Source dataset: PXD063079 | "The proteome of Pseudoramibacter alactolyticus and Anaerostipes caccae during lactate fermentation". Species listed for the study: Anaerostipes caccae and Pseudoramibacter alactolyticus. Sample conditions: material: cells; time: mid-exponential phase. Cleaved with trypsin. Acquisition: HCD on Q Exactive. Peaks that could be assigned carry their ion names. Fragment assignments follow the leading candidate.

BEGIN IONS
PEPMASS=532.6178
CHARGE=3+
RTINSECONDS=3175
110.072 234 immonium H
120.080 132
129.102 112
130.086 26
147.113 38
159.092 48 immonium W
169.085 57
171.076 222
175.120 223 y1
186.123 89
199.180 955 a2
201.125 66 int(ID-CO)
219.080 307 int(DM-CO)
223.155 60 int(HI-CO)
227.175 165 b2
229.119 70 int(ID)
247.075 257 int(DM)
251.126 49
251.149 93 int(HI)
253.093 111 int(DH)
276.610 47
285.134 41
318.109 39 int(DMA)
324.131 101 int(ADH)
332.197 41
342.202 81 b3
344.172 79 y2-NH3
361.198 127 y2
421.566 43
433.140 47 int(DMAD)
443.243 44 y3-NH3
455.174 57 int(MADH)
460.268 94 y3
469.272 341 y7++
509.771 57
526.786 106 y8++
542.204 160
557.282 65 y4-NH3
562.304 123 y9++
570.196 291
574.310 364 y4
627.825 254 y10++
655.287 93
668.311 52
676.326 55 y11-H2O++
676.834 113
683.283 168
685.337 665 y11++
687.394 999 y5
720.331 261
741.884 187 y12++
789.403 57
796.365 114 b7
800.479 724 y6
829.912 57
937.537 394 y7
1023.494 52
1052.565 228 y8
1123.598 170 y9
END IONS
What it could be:
#1 LIDMADHILNVWR 99%
Modified residues: none; Mass error: +1.6 ppm; Explained intensity: 78%; Cleavages seen: 12 of 12; Residues whose order the peaks leave open: none